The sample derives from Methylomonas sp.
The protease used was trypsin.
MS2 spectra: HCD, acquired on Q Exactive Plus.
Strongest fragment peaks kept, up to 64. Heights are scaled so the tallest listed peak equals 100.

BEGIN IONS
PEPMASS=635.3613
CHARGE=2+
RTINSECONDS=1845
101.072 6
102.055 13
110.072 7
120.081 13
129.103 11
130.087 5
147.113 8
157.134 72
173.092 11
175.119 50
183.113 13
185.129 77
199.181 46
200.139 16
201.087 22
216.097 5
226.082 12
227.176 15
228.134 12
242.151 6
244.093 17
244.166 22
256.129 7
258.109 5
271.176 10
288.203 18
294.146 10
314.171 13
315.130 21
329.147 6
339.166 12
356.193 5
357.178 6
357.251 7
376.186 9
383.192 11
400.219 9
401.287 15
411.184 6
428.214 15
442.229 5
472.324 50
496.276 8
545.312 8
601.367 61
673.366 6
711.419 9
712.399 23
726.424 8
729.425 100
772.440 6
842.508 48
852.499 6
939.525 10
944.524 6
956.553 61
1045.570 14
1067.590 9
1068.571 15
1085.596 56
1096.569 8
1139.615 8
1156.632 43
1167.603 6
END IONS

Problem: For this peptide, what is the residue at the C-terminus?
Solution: R, that is, arginine.

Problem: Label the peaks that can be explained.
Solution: 175.119 y1 +R; 288.203 y2 +L; 401.287 y3 +L; 472.324 y4 +A; 601.367 y5 +E; 729.425 y6 +Q; 842.508 y7 +L; 956.553 y8 +N; 1085.596 y9 +E; 1156.632 y10 +A; 185.129 b2 +IA; 314.171 b3 +E; 428.214 b4 +N; 271.176 y2-NH3; 711.419 y6-H2O; 712.399 y6-NH3; 939.525 y8-NH3; 1067.590 y9-H2O; 1068.571 y9-NH3; 1139.615 y10-NH3; 411.184 b4-NH3; 157.134 a2; 400.219 a4; 173.092 int(AE-CO); 199.181 int(LL-CO); 200.139 int(NL-CO); 201.087 int(AE); 216.097 int(EN-CO); 226.082 int(EN-H2O); 227.176 int(LL); 228.134 int(NL); 242.151 int(LQ); 244.093 int(EN); 258.109 int(QE); 315.130 int(AEN); 329.147 int(QEA); 339.166 int(ENL-H2O); 356.193 int(NLQ); 357.178 int(ENL); 442.229 int(LQEA); 101.072 immonium Q; 102.055 immonium E

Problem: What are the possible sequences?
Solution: IAENLQEALLR
Confidence: 99%

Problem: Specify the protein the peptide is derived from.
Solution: Acetyl-coenzyme A carboxylase carboxyl transferase subunit alpha (accA, A0A177NT52, Methylomonas koyamae), residues 279 to 289.

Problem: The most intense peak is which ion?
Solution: Assignment for m/z 729.425: y6, i.e. the last 6 residues (QEALLR), charge 1+.